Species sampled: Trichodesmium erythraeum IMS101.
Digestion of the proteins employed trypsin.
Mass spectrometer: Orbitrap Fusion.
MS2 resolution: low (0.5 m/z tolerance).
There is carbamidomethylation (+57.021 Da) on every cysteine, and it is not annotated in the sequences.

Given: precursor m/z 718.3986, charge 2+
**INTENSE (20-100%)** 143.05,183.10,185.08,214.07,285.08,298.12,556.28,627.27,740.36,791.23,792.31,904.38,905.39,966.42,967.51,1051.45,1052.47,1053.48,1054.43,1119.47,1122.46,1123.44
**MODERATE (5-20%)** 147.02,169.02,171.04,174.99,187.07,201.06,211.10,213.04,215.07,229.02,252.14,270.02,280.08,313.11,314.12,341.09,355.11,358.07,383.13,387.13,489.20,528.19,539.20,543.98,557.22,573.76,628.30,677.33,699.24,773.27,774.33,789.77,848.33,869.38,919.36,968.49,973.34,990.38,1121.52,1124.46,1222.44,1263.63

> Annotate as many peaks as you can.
{"174.99": "y(1)", "252.14": "b(3)-18", "270.02": "b(3)", "355.11": "a(4)", "383.13": "b(4)", "539.20": "a(6) or y(5)-17", "556.28": "y(5)", "557.22": "y(5) M+1", "627.27": "y(6)", "628.30": "y(6) M+1", "740.36": "y(7)", "869.38": "y(8)", "966.42": "y(9)", "967.51": "y(9) M+1", "1053.48": "y(10)", "1054.43": "y(10) M+1", "1263.63": "y(12)"}

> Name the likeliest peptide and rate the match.
ATPLSPELAPGQVR
Conf.: 0.99

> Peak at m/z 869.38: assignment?
Identity of m/z 869.38: y(8) - the last 8 residues (ELAPGQVR), charge 1+.

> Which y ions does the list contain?
y1, y5, y6, y7, y8, y9, y10 and y12.

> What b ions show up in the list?
b3 and b4.

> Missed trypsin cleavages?
None.